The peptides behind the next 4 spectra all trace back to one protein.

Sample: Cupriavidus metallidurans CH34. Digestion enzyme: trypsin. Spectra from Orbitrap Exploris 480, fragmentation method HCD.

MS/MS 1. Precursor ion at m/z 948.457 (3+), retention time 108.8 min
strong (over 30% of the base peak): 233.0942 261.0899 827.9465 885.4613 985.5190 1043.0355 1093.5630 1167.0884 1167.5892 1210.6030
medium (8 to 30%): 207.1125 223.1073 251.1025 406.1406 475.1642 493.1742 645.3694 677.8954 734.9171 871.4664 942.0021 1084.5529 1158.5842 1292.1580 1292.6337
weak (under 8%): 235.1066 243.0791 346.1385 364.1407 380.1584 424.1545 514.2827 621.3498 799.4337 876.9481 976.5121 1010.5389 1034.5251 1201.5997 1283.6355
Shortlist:
#1 EMYSFTDSLN[Deamidated]GENLTLRPEGTAAAVR, very high
Labelled peaks:
y16++: 827.9465
y21++: 1093.5630
y19++: 985.5190
a2: 233.0942
y17++: 885.4613
y22++ isotope: 1167.5892
y20++: 1043.0355
b2: 261.0899
y23++: 1210.6030
y22++: 1167.0884
y9: 871.4664
y18++: 942.0021
y14++: 734.9171
y13++: 677.8954
b4-H2O: 493.1742
YS internal: 251.1025
YS-CO internal: 223.1073
SF-CO internal: 207.1125
y7: 645.3694
y21-H2O++: 1084.5529
b3-H2O: 406.1406
y22-NH3++: 1158.5842
b2-H2O: 243.0791
y23-H2O++: 1201.5997
y12++: 621.3498
b3: 424.1545
y20-NH3++: 1034.5251
SF internal: 235.1066
y17-NH3++: 876.9481
y19-H2O++: 976.5121
y10++: 514.2827
y15++: 799.4337
y24-NH3++: 1283.6355
y10-NH3: 1010.5389

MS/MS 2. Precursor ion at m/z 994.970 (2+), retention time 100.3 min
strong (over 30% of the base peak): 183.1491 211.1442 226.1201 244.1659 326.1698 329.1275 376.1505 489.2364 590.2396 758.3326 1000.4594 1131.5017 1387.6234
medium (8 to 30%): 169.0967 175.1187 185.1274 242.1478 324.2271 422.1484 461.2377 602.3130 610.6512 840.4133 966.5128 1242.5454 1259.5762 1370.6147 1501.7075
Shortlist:
#1 YDPLIQQMGGKPAPAC[Carbamidomethyl]GW, very high
Labelled peaks:
PL internal: 211.1442
y5: 590.2396
PL-CO internal: 183.1491
y7: 758.3326
y10: 1000.4594
b3: 376.1505
DPL internal: 326.1698
y13: 1387.6234
b4: 489.2364
y11: 1131.5017
PAC[Carbamidomethyl] internal: 329.1275
PLI internal: 324.2271
y12-NH3: 1242.5454
y3: 422.1484
y13-NH3: 1370.6147
a4: 461.2377
b5: 602.3130
y12: 1259.5762
b7-H2O: 840.4133
IQ internal: 242.1478
PA internal: 169.0967

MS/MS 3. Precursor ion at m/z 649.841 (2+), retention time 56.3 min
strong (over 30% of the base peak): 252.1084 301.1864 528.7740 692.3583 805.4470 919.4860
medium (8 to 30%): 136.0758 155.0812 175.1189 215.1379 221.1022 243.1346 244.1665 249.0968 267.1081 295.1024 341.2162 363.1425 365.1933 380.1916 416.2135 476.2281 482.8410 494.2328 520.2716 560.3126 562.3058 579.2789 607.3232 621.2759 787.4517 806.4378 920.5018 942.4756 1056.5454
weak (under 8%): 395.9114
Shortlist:
#1 IEHNLLYDGPK, very high
Labelled peaks:
y3: 301.1864
y9++: 528.7740
y8: 919.4860
y7: 805.4470
y6: 692.3583
HN internal: 252.1084
y5: 579.2789
a2: 215.1379
b3: 380.1916
y9: 1056.5454
imm Y: 136.0758
b4: 494.2328
y2: 244.1665
EH-H2O internal: 249.0968
EH internal: 267.1081
b5: 607.3232
b2: 243.1346
y4: 416.2135
HNL internal: 365.1933
GP internal: 155.0812
NLL internal: 341.2162
y9-NH3++: 520.2716
b4-H2O: 476.2281

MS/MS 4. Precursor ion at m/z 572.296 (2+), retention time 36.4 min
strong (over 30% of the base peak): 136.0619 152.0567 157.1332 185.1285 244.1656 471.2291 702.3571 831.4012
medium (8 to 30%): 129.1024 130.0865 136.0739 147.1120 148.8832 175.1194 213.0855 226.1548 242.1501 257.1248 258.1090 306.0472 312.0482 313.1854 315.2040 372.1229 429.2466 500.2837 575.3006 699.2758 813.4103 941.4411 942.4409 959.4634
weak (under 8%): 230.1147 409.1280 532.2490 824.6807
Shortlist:
#1 ALQEMAANAPK, very high
Labelled peaks:
a2: 157.1332
y2: 244.1656
y8: 831.4012
b2: 185.1285
y9-H2O++: 471.2291
y7: 702.3571
y5: 500.2837
y1-H2O: 129.1024
QE internal: 258.1090
y9: 959.4634
y3: 315.2040
y4: 429.2466
y1-NH3: 130.0865
y9-NH3: 942.4409
LQ internal: 242.1501
y1: 147.1120
b3: 313.1854
AAN internal: 257.1248
y9-H2O: 941.4411
y2-H2O: 226.1548
QE-CO internal: 230.1147

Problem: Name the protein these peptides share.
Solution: Histidine--tRNA ligase (hisS, Q1LLJ2).

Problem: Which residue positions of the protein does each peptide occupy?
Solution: EMYSFTDSLNGENLTLRPEGTAAAVR (73-98), IEHNLLYDGPK (101-111), ALQEMAANAPK (221-231), YDPLIQQMGGKPAPACGW (295-312).

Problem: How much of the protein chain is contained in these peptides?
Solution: 15% of the protein: 66 of 447 residues.